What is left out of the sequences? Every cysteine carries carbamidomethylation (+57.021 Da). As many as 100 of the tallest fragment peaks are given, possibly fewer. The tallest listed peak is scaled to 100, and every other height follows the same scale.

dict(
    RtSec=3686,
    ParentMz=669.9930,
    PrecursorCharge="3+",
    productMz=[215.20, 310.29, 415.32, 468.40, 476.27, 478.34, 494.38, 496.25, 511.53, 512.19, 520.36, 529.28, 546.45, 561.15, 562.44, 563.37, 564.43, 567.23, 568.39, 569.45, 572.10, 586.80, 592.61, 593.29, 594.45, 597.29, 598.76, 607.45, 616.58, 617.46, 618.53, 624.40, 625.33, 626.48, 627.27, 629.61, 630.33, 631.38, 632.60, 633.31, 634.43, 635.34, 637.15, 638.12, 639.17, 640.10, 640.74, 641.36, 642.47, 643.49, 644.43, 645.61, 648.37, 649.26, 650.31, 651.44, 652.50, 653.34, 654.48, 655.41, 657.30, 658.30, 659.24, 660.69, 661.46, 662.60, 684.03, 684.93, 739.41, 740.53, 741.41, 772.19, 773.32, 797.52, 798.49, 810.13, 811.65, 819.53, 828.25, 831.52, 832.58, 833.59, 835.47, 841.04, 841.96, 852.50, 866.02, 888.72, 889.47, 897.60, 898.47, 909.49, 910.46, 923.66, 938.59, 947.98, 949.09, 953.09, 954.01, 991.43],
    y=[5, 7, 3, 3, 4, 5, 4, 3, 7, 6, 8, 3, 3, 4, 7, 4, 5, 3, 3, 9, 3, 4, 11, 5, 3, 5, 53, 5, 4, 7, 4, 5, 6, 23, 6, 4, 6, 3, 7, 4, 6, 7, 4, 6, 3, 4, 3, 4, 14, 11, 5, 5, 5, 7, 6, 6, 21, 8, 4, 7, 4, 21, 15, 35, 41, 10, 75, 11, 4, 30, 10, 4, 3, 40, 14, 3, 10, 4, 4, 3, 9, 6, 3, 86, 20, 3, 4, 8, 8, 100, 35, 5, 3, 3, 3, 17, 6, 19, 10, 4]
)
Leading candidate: LTLSNIDQTSERGDGM(+15.99)VR
Match confidence: 90%
Other contenders: none in contention
Modifications: oxidation on M16; Elemental formula: C80H138N26O32S; Mass error: -5.9 ppm; Backbone bonds with an ion: 8 of 17; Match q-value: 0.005; Order not shown by the fragments: Q8-D14, G15-R18
Peak annotations:
478.34 y4
626.48 y11²⁺
684.03 y12²⁺
740.53 y13²⁺
797.52 y14²⁺
841.04 y15²⁺
897.60 y16²⁺
598.76 y16³⁺
947.98 y17²⁺
215.20 b2
415.32 b4
529.28 b5
642.47 b6

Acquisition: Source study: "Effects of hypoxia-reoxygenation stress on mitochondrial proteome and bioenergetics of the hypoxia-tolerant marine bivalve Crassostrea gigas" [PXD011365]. Organism(s): Magallana gigas. The sample: material: gill mitochondria; extract: phosphoprotein-enriched mitochondrial proteins. Digestion protease: trypsin. Precursors were fragmented using CID. The fragment scans are low resolution (about ±0.5 m/z).